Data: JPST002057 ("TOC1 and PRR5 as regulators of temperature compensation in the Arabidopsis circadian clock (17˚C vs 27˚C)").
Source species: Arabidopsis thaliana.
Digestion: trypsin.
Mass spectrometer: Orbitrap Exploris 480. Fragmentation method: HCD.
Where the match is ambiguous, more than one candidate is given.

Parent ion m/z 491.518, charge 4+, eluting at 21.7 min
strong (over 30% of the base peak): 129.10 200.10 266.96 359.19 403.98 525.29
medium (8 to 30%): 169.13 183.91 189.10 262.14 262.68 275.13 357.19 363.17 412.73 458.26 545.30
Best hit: HHVQKPPPQQQLSVPDK - good, 90%
Matched intensity: 51% | Bond coverage: 7 of 16
Fragment matches: [(359.19, "y3"), (129.10, "y1-H2O"), (525.29, "b9++"), (262.14, "y2"), (412.73, "b7++"), (275.13, "b2"), (458.26, "y4"), (545.30, "y5")]